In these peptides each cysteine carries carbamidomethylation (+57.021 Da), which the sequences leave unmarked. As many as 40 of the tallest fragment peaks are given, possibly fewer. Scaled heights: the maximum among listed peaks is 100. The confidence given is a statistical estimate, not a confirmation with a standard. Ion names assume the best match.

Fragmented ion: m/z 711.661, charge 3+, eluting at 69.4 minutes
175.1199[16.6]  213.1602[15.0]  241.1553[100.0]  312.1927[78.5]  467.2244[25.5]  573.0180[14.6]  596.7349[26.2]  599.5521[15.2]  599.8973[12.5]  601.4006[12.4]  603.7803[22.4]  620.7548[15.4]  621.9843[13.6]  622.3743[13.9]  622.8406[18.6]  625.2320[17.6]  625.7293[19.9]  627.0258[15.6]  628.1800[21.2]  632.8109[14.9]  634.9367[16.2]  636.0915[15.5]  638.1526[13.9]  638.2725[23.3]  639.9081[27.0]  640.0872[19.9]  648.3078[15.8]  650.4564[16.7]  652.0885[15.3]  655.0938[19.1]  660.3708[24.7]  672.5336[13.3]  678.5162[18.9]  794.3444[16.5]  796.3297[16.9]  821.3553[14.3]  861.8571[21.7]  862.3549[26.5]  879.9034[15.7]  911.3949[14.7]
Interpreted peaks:
y1	175.12
y3	467.22
y13++	861.86
y14++	911.39
b2	241.16
b3	312.19
y12-NH3++	796.33
a2	213.16
y13++ iso1	862.35
Match: [Formyl]-VLAVNQENEHLM[Oxidation]EDYER
Match probability: 0.40
Measured neutral mass: 2131.961 Da

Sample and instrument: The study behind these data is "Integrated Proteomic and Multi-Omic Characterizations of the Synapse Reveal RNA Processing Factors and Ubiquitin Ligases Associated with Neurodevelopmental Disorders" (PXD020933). The study's record names Homo sapiens and Mus musculus. Recorded for this sample: material: cortex; genotype: wild type; treatment: immunoprecipitation with anti-CUL3; time: adult; extract: immunoprecipitate. Proteolytic enzyme: trypsin. Instrument = Q Exactive; fragmentation = HCD.